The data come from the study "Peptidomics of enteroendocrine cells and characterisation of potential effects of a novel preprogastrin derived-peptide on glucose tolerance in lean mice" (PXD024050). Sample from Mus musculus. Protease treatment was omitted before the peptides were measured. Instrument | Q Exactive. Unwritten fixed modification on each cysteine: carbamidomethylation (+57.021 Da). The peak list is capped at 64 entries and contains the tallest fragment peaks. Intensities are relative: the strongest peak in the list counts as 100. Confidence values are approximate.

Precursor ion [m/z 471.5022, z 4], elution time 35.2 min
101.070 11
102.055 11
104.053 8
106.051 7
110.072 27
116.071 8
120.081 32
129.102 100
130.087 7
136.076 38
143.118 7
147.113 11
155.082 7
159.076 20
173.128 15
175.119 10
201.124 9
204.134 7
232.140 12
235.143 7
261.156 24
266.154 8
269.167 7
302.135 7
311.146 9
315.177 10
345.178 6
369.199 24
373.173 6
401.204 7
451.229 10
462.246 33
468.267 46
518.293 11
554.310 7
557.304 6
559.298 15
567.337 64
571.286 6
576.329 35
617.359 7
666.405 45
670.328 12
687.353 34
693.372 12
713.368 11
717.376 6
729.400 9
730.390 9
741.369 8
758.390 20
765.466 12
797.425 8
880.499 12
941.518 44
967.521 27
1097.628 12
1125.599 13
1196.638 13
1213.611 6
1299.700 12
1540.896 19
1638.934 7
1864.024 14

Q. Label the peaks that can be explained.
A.
101.070	Q immonium
110.072	H immonium
120.081	F immonium
159.076	b2
175.119	y1
232.140	y2
302.135	int(SDV)
315.177	b3
369.199	y3
373.173	int(ASDV)
401.204	int(SDVV)
462.246	b4
468.267	y4
559.298	b5
567.337	y5
666.405	y6
670.328	b6-NH3
687.353	b6
741.369	b7-NH3
758.390	b7
765.466	y7
880.499	y8
1125.599	y11
1196.638	y12

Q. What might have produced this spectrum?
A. SARFPQASASDVVVVHGR [99%]

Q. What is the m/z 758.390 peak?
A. The m/z 758.390 peak is b7, meaning the first 7 residues (SARFPQA), charge 1+.

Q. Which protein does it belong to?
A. 3-ketoacyl-CoA thiolase A, peroxisomal (Acaa1a, Q921H8), residues 27 to 44.

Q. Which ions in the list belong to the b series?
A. b2, b3, b4, b5, b6 and b7.

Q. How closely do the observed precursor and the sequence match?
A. The m/z calculates to 471.5025, so the error is -0.7 ppm.